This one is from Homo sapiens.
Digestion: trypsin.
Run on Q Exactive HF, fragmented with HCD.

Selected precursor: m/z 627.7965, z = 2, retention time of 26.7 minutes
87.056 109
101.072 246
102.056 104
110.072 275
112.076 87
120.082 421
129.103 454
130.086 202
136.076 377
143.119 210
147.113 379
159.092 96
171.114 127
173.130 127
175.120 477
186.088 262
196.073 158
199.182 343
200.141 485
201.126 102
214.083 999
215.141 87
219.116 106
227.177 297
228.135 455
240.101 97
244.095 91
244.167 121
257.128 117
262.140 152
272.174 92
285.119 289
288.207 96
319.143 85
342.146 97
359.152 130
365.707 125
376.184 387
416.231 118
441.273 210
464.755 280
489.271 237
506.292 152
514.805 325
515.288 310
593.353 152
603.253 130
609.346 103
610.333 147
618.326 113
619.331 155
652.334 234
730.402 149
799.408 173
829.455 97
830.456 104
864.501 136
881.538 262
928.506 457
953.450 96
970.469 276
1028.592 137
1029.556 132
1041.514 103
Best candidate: (+27.99)-NAAGNFYINDK [0.90]
PTMs: formylation on the N-terminus | Chemical formula: C55H79N15O19 | Monoisotopic mass: 1253.5677 Da | Error: +8.6 ppm | Cleavages seen: 9 of 10 | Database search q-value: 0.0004 | Species: Homo sapiens | Order taken from the database: N1-A2
Marked peaks:
- 147.113: y1
- 262.140: y2
- 376.184: y3
- 489.271: y4
- 652.334: y5
- 799.408: y6
- 970.469: y8
- 1041.514: y9
- 214.083: b2
- 285.119: b3
- 342.146: b4
- 603.253: b6
- 129.103: y1-H2O
- 130.086: y1-NH3
- 359.152: y3-NH3
- 953.450: y8-NH3
- 196.073: b2-H2O
- 186.088: a2
- 257.128: a3
- 319.143: int GNF
- 87.056: N immonium
- 120.082: F immonium
- 136.076: Y immonium